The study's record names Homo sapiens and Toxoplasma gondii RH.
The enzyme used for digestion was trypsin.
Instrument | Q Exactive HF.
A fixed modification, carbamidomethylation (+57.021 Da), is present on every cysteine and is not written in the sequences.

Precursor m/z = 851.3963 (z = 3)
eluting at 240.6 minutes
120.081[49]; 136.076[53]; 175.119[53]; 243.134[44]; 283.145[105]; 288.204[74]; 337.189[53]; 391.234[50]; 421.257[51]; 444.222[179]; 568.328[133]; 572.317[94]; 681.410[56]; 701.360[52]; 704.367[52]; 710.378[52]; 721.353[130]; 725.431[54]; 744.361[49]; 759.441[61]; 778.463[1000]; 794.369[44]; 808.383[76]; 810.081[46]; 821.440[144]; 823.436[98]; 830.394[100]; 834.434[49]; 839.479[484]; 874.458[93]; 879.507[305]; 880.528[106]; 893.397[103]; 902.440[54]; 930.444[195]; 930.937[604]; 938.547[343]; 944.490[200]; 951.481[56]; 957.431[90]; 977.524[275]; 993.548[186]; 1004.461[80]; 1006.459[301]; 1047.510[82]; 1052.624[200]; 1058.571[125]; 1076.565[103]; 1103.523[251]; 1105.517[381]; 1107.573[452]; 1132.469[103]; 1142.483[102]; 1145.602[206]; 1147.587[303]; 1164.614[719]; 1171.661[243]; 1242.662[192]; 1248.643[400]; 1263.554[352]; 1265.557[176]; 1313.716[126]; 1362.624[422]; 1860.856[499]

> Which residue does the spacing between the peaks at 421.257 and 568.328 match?
The difference is 147.071, which corresponds to phenylalanine (F), residue mass 147.068.

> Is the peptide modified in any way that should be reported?
Yes, modified as follows: oxidation on M10.

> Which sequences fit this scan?
FYTEEGNWDM(+15.99)VGNNTPIFFVR [99%]

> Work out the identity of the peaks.
175.119 y(1)
421.257 y(3)
568.328 y(4)
681.410 y(5)
778.463 y(6)
879.507 y(7)
993.548 y(8)
1164.614 y(10)
1006.459 y(17)(2+)
1147.587 y(10)-NH3
283.145 a(2)
120.081 Imm-F
136.076 Imm-Y

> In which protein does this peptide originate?
Peroxisomal catalase (Q9XZD5, Toxoplasma gondii), residues 125 to 145.

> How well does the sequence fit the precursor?
The computed m/z is 851.3899; the error is therefore +7.5 ppm.

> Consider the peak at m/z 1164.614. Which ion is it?
The peak at m/z 1164.614 belongs to y(10), i.e. the last 10 residues (GNNTPIFFVR), charge 1+.